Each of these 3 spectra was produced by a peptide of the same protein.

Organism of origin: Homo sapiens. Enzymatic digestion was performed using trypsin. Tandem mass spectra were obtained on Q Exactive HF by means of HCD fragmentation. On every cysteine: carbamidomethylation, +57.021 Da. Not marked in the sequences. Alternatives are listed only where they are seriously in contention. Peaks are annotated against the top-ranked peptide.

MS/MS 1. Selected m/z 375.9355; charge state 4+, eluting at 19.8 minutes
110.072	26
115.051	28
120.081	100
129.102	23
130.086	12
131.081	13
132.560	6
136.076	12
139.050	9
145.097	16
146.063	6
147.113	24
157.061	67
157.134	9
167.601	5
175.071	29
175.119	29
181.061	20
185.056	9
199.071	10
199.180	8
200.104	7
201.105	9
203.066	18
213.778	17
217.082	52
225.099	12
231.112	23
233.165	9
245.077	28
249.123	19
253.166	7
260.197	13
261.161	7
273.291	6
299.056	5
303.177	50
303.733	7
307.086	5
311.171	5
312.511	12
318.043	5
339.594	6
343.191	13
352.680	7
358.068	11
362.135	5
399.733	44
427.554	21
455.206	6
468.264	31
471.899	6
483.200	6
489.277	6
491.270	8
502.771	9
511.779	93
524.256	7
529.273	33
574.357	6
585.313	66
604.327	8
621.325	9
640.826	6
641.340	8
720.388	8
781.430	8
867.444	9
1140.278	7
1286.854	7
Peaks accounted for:
| m/z | ion |
|---|---|
| 175.12 | y1 +R |
| 303.18 | y2 +Q |
| 529.27 | y4 +PE |
| 343.19 | y5^2+ +R |
| 399.73 | y6^2+ +L |
| 468.26 | y7^2+ +H |
| 312.51 | y7^3+ |
| 511.78 | y8^2+ +S |
| 585.31 | y9^2+ +F |
| 471.90 | y11^3+ +DE |
| 203.07 | b2 +SD |
| 781.43 | y6-NH3 |
| 502.77 | y8-H2O^2+ |
| 640.83 | y10-H2O^2+ |
| 185.06 | b2-H2O |
| 175.07 | a2 |
| 217.08 | int DE-CO |
| 225.10 | int SH |
| 245.08 | int DE |
| 110.07 | imm H |
| 120.08 | imm F |
Best hit: SDEFSHLRPEQR
Conf.: 0.99

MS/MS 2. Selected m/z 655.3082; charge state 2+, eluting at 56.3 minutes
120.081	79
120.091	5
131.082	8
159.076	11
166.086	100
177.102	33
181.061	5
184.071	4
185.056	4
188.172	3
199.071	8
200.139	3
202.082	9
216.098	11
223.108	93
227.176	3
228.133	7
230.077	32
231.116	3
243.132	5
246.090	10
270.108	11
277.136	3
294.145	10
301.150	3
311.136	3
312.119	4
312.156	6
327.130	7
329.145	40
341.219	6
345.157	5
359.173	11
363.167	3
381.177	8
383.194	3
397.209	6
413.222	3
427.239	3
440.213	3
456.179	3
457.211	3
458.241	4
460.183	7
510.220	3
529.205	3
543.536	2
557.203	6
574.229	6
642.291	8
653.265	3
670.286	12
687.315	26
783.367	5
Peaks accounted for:
| m/z | ion |
|---|---|
| 166.09 | y1 +F |
| 223.11 | y2 +G |
| 294.15 | y3 +A |
| 381.18 | y4 +S |
| 510.22 | y5 +E |
| 230.08 | b2 +ND |
| 329.15 | b3 +V |
| 460.18 | b4 +M |
| 574.23 | b5 +N |
| 687.32 | b6 +L |
| 363.17 | y4-H2O |
| 311.14 | b3-H2O |
| 312.12 | b3-NH3 |
| 557.20 | b5-NH3 |
| 670.29 | b6-NH3 |
| 783.37 | b7-NH3 |
| 202.08 | a2 |
| 301.15 | a3 |
| 131.08 | int SA-CO |
| 159.08 | int SA |
| 200.14 | int NL-CO |
| 216.10 | int SAG |
| 227.18 | int LL |
| 228.13 | int NL |
| 231.12 | int VM |
| 243.13 | int LE |
| 246.09 | int MN |
| 341.22 | int NLL |
| 345.16 | int VMN |
| 359.17 | int MNL |
| 458.24 | int VMNL |
| 120.08 | imm F |
Best hit: NDVMNLLESAGF
Conf.: 0.99

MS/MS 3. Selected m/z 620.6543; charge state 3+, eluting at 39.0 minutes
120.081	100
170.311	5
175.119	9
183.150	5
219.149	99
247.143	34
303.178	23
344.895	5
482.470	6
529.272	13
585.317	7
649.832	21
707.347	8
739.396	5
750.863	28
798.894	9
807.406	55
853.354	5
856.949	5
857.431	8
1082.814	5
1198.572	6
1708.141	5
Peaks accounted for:
| m/z | ion |
|---|---|
| 175.12 | y1 +R |
| 303.18 | y2 +Q |
| 529.27 | y4 +PE |
| 585.32 | y9^2+ |
| 649.83 | y10^2+ +E |
| 707.35 | y11^2+ +D |
| 750.86 | y12^2+ +S |
| 807.41 | y13^2+ +L |
| 856.95 | y14^2+ +V |
| 247.14 | b2 +FV |
| 798.89 | y13-NH3^2+ |
| 219.15 | a2 |
| 120.08 | imm F |
Best hit: FVLSDEFSHLRPEQR
Conf.: 0.99

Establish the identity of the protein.
Structural maintenance of chromosomes protein 3 (SMC3, Q9UQE7).

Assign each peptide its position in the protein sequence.
FVLSDEFSHLRPEQR (47-61), SDEFSHLRPEQR (50-61), NDVMNLLESAGF (119-130).

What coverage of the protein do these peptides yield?
In residues: 27 of 1217, or 2%.